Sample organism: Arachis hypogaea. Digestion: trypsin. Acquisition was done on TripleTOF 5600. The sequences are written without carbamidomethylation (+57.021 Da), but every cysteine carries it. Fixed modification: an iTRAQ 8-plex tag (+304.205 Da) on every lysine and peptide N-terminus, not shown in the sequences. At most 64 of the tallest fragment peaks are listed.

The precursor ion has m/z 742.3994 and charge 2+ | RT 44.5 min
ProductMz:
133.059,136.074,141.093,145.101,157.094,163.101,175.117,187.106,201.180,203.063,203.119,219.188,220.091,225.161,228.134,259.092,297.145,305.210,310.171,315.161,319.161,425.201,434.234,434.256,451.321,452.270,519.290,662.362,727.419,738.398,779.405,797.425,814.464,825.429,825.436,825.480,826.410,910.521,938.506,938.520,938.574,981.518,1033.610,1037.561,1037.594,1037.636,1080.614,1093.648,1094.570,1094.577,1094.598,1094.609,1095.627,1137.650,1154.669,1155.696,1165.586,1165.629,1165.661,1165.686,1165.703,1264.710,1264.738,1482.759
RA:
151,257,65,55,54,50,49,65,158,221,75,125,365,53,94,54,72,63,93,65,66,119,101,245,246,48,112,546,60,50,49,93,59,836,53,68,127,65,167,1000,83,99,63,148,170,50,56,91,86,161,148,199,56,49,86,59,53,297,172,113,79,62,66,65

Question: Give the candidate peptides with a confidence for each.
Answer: ELDYLVGAVSN [almost certain, 99%]

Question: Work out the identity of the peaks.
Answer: 133.059 (y1+); 136.074 (Imm-Y); 187.106 (internal VS); 203.063 (y2-NH3+); 220.091 (y2+); 228.134 (internal VGA); 305.210 (intact tag); 319.161 (y3+); 434.256 (b1+); 662.362 (b3+); 825.429 (b4+); 910.521 (a5+); 938.520 (b5+); 1037.594 (b6+); 1094.598 (b7+); 1137.650 (a8+); 1165.629 (b8+); 1264.710 (b9+)

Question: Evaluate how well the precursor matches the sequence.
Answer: m/z (calc) = 742.4009; error = -2.0 ppm.

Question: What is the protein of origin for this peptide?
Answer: Phosphoglycerate kinase (Ahy_B08g090730, A0A444Y0K3), residues 261 to 271 (shared; other genes: 3).